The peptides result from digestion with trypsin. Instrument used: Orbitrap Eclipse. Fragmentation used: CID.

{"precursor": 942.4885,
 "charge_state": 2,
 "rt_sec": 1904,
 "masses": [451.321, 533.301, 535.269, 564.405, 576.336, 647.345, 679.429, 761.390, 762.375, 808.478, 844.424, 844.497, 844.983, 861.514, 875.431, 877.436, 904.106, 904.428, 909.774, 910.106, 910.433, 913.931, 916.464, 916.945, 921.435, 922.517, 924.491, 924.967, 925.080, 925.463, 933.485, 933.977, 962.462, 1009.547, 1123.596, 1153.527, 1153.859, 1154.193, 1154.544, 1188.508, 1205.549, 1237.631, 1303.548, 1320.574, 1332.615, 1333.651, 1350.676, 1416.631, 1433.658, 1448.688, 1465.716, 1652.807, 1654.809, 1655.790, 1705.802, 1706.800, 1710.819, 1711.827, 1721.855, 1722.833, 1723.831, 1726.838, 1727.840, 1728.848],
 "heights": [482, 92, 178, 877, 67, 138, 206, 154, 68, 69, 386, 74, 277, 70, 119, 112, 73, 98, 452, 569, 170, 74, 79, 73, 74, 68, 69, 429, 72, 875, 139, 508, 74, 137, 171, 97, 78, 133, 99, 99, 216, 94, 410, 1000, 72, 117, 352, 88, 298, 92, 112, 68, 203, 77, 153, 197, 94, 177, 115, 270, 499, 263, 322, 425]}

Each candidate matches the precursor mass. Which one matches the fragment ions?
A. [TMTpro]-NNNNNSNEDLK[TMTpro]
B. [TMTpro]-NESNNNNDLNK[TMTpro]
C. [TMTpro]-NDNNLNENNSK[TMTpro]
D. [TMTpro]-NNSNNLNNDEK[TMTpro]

Final answer: A, [TMTpro]-NNNNNSNEDLK[TMTpro]. Totals of matched b and y ions: 17 for A, 3 for B, 5 for C and 4 for D.

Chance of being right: 99%
Ions assigned: y1+ = 451.321, b2+ = 533.301, y2+ = 564.405, b3+ = 647.345, y3+ = 679.429, b4+ = 761.390, y4+ = 808.478, b5+ = 875.431, y5+ = 922.517, p-H2O++ = 933.485, p-NH3++ = 933.977, b6+ = 962.462, y6+ = 1009.547, y7+ = 1123.596, b8-NH3+ = 1188.508, b8+ = 1205.549, y8+ = 1237.631, b9-NH3+ = 1303.548, b9+ = 1320.574, b10-NH3+ = 1416.631, b10+ = 1433.658, y10-NH3+ = 1448.688, y10+ = 1465.716